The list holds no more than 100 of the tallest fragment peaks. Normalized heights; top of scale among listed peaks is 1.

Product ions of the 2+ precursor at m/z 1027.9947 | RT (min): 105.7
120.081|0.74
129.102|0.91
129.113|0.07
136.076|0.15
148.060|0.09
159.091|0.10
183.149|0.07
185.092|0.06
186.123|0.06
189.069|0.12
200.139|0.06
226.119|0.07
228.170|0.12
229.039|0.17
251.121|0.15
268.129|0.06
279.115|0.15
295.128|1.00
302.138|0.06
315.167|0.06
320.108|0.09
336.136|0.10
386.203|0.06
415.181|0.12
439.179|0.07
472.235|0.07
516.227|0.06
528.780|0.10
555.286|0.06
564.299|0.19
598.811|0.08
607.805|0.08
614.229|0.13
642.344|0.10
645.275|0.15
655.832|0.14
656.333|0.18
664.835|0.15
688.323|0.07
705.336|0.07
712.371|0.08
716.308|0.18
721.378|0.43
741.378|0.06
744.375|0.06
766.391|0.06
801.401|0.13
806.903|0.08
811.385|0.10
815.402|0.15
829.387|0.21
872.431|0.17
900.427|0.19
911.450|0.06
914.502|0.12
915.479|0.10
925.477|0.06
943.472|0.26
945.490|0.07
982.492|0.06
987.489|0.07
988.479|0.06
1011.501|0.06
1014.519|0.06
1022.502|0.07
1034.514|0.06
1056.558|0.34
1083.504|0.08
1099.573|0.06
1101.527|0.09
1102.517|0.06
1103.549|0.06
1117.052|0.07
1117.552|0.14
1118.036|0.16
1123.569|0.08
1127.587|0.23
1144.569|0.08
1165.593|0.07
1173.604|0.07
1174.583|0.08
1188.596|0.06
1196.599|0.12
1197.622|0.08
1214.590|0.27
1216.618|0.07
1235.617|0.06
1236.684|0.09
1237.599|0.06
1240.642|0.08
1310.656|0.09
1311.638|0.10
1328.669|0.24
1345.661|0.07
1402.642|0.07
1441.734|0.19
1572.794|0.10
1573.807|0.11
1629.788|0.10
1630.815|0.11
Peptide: KVPSTETEALASNLMGMFE (99%)
Elemental formula: C88H143N21O31S2; Theoretical neutral mass: 2053.9700 Da; Error: +2.3 ppm; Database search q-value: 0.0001; Source protein: Rab GDP dissociation inhibitor alpha (GDI1, P31150); Protein positions: 118-136; Measured neutral mass: 2053.975 Da; Residues whose order the peaks leave open: K1-V2, P3-E6, T7-E8
Fragment assignments: immonium F 120.081; y1 148.060; int. PS 185.092; int. MG 189.069; b2 228.170; int. MF-CO 251.121; int. MF 279.115; y2 295.128; int. SNL 315.167; int. MGM 320.108; int. GMF 336.136; int. LASN 386.203; int. PSTE 415.181; b9²⁺ 472.235; int. PSTET 516.227; b10²⁺ 528.780; b11-H2O²⁺ 555.286; b11²⁺ 564.299; b12-H2O²⁺ 598.811; b12²⁺ 607.805; y5 614.229; b6 642.344; int. PSTETE 645.275; b13-H2O²⁺ 655.832; b13-NH3²⁺ 656.333; b13²⁺ 664.835; b14-H2O²⁺ 712.371; b14²⁺ 721.378; b16-NH3²⁺ 806.903; b16²⁺ 815.402; b8 872.431; a9 915.479; b9 943.472; b10 1056.558; b11 1127.587; b12-H2O 1196.599; b13-H2O 1310.656; b13-NH3 1311.638; b13 1328.669; b14 1441.734; b15 1572.794; b15 isotope 1573.807; b16 1629.788

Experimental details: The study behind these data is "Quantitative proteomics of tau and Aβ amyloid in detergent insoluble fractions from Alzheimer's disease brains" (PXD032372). The biological material was derived from Homo sapiens. Sample details: material: frontal cortex; clinical group: Alzheimer's disease. Protein cleavage by Lys-N. Fragmentation was carried out by HCD, with Orbitrap Eclipse as the instrument.